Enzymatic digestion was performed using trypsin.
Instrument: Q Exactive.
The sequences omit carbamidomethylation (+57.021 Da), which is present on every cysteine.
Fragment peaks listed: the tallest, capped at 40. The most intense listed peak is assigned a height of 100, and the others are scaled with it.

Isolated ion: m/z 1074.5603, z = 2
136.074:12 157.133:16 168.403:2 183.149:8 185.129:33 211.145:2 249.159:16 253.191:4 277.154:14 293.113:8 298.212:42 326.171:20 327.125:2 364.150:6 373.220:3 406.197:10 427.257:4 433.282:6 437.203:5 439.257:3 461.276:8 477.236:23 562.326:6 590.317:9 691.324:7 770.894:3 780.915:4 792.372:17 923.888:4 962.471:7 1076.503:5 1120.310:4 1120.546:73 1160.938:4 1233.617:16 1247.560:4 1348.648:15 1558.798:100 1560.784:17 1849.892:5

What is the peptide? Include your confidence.
AILYEPIDIGTGLTSEQAEK
Reliability: confident, 99%

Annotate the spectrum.
Imm-Y = 136.07, a2 = 157.13, PI-CO internal = 183.15, b2 = 185.13, PI internal = 211.15, LY-CO internal = 249.16, LY internal = 277.15, YE internal = 293.11, b3 = 298.21, PID internal = 326.17, LYE internal = 406.20, a4 = 433.28, PIDI internal = 439.26, b4 = 461.28, a5 = 562.33, b5 = 590.32, y6 = 691.32, y15-H2O++ = 770.89, y7 = 792.37, y9 = 962.47, y11 = 1120.55, y12 = 1233.62, y13 = 1348.65, y15 = 1558.80

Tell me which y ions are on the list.
y6, y7, y9, y11, y12, y13 and y15.